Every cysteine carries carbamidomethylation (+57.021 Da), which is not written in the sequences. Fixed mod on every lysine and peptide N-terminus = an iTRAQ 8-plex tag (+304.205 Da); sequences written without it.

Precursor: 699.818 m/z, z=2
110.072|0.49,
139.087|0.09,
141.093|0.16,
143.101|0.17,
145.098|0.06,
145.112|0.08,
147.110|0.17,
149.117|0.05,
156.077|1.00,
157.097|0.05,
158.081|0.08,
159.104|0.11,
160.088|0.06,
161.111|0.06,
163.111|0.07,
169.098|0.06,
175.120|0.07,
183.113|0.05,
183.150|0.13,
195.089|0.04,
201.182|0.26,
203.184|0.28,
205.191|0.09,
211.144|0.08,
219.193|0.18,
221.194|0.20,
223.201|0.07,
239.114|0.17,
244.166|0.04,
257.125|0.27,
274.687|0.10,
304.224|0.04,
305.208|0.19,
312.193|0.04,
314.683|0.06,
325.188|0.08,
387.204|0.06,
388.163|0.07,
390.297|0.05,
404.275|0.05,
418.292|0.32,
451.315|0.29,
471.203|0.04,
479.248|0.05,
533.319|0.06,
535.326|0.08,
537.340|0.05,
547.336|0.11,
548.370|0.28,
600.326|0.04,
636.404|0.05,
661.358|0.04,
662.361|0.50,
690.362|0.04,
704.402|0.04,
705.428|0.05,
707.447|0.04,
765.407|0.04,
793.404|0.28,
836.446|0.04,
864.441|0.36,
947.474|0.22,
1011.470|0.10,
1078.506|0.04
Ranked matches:
1. IEDMAM[Oxidation]MTH [about even, 50%]
2. LEDMAM[Oxidation]MTH [about even, 50%]
I/L variants: identical fragment masses.
Measured neutral mass: 1397.621 Da
Ions assigned, taking the likeliest candidate: imm. H = 110.072, y1 = 156.077, y2-H2O = 239.114, y2 = 257.125, y3 = 388.163, a1 = 390.297, b1 = 418.292, y4-CH4SO = 471.203, b2 = 547.336, b3 = 662.361, a4 = 765.407, b4 = 793.404, a5 = 836.446, b5 = 864.441, b6-CH4SO = 947.474, b6 = 1011.470

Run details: Origin (species): Sus scrofa domesticus. The sample: run type: fraction series; strain: Duroc x Landrace x Large White crossbred; material: longissimus dorsi skeletal muscle; multiplexed diets: control (1.31% lysine), lysine deficiency (0.83% lysine), lysine rescue, pooled reference; fraction: 10. Protease used: trypsin. Instrument = Orbitrap Fusion; fragmentation = HCD.